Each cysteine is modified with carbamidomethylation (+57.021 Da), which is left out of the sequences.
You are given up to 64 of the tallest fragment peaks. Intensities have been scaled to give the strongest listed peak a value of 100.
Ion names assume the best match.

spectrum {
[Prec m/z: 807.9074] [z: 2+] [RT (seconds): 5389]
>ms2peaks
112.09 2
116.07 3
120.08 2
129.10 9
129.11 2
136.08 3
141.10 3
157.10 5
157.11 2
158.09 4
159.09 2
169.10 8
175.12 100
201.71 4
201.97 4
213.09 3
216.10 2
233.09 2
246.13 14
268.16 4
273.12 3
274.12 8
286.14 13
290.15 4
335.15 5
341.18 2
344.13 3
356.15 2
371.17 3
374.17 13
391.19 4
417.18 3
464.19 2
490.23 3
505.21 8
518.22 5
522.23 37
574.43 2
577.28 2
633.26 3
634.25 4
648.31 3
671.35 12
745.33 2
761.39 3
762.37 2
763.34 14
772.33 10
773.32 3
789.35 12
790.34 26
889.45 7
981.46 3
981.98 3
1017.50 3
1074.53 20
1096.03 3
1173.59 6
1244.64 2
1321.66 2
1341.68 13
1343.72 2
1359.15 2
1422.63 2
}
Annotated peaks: 175.12 -> y1 +R, 335.15 -> y2 +C, 464.19 -> y3 +E, 577.28 -> y4 +I, 648.31 -> y5 +A, 761.39 -> y6 +L, 889.45 -> y8 +GA, 1017.50 -> y9 +Q, 1074.53 -> y10 +G, 1173.59 -> y11 +V, 1244.64 -> y12 +A, 1341.68 -> y13 +P, 671.35 -> y13++, 274.12 -> b2 +CL, 371.17 -> b3 +P, 157.11 -> y1-H2O, 158.09 -> y1-NH3, 246.13 -> a2, 129.10 -> int. VG-CO, 141.10 -> int. PA-CO, 157.10 -> int. VG, 169.10 -> int. PA, 268.16 -> int. PAV, 112.09 -> imm(R-NH3), 129.11 -> imm(R)
Ranked matches:
- CLPAVGQGALAIECR - secure
Modified residues: only the fixed ones; Elemental formula: C67H115N21O21S2; Calculated monoisotopic mass: 1613.8018 Da; Error: -1.0 ppm; Explained intensity: 52%; Bonds covered: 12 of 14; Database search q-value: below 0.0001; Source protein: Porphobilinogen deaminase (hemC, A0ABM5LZL0); Residues: 191-205

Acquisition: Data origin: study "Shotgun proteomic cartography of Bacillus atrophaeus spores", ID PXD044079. The specimen is from Bacillus atrophaeus ATCC 9372. Sample details: strain: ATCC 9372; material: spores; extract: SDS-PAGE single band, trypsin digest. Digestion: trypsin. Tandem mass spectra were obtained on Q Exactive HF.